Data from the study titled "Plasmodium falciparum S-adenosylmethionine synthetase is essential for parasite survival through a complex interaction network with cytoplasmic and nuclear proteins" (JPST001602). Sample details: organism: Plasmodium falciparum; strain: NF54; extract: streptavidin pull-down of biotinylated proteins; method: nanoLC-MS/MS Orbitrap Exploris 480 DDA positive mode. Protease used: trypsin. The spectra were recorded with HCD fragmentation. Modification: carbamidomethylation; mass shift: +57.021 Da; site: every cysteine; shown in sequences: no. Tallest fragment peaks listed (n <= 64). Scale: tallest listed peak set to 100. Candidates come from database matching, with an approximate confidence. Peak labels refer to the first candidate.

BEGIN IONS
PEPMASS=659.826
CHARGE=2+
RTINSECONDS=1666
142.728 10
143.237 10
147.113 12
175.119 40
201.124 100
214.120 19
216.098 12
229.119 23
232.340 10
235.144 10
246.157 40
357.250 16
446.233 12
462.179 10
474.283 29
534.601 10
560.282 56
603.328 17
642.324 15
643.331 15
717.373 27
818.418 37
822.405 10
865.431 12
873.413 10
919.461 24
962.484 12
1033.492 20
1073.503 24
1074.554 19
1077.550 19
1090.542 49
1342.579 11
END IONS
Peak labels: 175.119 [y1], 201.124 [a2], 216.098 [NT internal], 229.119 [b2], 474.283 [y3], 603.328 [y4], 717.373 [y5], 818.418 [y6], 919.461 [y7], 1033.492 [y8], 1073.503 [y9-NH3], 1090.542 [y9]
Putative peptide: DLGNTTNEWIR
How sure: 99%
Mods: none | Chemical formula: C56H87N17O20 | Backbone bonds with an ion: 8 of 10 | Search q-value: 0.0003 | Neutral mass: 1317.637 Da